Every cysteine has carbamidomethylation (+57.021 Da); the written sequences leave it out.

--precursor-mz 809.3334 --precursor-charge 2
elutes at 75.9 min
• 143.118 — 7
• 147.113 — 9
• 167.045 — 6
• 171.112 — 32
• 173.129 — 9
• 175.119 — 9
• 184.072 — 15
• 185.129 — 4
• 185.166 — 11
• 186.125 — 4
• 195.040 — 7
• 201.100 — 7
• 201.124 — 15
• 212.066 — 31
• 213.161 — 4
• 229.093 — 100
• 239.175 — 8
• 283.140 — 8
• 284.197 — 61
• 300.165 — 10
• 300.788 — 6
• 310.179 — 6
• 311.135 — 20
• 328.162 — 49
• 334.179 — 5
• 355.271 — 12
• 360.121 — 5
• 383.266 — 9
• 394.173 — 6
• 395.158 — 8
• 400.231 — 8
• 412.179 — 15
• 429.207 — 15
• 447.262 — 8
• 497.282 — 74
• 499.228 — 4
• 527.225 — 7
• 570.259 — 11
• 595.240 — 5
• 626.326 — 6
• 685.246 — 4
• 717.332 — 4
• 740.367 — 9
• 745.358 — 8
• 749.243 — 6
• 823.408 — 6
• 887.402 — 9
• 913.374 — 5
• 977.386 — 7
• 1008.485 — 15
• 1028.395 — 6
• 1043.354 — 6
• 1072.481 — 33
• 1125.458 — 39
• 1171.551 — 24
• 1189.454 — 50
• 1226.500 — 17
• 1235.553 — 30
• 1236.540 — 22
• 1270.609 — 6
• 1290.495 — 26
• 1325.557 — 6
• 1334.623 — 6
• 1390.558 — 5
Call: NNVTPDMM[Oxidation]EEMYK
Posterior probability: 0.50
Runners-up: NNVTPDM[Oxidation]MEEMYK (0.45)
Observed mass: 1616.652 Da
What each peak is for the first candidate: 147.113 y_1, 201.100 a_2, 212.066 b_2-NH3, 229.093 b_2, 300.165 a_3, 310.179 y_2, 311.135 b_3-NH3, 328.162 b_3, 412.179 b_4-NH3, 429.207 b_4, 570.259 y_4, 595.240 y_9++, 913.374 y_7-CH4SO, 977.386 y_7, 1125.458 y_9-CH4SO, 1189.454 y_9, 1226.500 y_10-CH4SO, 1290.495 y_10
Apparently also in the isolation window: VALVYGQM[Oxidation]NEPPGAR (2+, m/z 809.41): 171.112 b_2, 175.119 y_1, 284.197 b_3, 383.266 b_4, 400.231 y_4, 497.282 y_5, 626.326 y_6, 740.367 y_7, 887.402 y_8, 1072.481 y_10, 1235.553 y_11, 1334.623 y_12

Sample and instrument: The sample analysed here came from Rattus norvegicus. Liver homogenized in sodium deoxycholate buffer, reduced/alkylated (TCEP, chloroacetamide), trypsin digested, SDB-RPS StageTip cleanup; nanoLC C18 120 min gradient, Q Exactive HF-X DDA top20 HCD positive mode; MaxQuant LFQ. Conditions of this sample: strain: Sprague-Dawley; material: liver; treatment: none (standard diet alone); dose: 0 mg/kg body weight; medium: standard diet; time: 12 weeks. The digestion used trypsin. Fragmentation method: HCD.